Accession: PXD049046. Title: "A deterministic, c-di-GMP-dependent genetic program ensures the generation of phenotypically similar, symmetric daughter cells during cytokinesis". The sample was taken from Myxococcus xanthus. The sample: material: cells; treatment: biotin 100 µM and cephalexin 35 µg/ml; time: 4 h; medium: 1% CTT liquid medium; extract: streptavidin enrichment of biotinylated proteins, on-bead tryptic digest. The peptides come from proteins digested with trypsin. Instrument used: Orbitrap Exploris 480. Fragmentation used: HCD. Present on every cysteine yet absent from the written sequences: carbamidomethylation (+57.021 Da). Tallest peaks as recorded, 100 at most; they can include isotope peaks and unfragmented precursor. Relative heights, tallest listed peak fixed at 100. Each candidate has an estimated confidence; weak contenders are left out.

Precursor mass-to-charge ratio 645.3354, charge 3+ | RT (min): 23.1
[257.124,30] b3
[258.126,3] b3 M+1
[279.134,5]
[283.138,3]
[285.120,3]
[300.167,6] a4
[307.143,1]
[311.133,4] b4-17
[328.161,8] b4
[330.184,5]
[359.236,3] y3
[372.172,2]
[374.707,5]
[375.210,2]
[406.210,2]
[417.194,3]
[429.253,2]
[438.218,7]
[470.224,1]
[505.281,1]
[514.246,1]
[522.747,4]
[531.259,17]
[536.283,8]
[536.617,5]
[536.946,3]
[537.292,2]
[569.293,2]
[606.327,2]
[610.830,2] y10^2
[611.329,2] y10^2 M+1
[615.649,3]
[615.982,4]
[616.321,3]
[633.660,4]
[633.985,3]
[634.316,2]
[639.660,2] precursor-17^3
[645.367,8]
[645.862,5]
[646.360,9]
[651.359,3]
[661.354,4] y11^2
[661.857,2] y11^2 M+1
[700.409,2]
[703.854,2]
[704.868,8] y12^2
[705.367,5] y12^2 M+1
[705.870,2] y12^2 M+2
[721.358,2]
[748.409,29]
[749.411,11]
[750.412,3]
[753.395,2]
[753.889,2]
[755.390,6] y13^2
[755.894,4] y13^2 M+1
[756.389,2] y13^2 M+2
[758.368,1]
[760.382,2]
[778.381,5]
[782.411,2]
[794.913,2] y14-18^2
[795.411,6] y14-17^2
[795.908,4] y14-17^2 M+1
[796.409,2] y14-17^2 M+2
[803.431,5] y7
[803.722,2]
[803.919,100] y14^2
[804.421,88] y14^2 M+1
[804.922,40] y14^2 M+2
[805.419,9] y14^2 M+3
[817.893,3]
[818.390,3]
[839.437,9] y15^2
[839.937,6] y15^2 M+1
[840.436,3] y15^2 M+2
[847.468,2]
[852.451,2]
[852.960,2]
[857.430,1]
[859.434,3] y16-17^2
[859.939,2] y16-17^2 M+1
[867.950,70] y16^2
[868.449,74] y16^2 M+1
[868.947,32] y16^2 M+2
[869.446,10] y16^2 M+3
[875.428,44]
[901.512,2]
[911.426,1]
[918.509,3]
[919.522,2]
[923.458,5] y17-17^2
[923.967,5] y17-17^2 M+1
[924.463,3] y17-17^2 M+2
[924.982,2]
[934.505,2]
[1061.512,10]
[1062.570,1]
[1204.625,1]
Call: AQGAPTSTFNRPFAEALR
Conf.: 99%
Close rivals: nothing close
PTMs: none; Explained intensity: 67%; Bonds covered: 9 of 17; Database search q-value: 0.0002; Protein's organism: Myxococcus xanthus; Neutral mass: 1932.984 Da
Looks chimeric with: MVWPGDTVVCK, charge 2, m/z 646.31; its peaks: y2 307.143, y3 406.210, b3 417.194, y4 505.281, b4 514.246, y5 606.327, y6 721.358, y8 875.428, y9 1061.512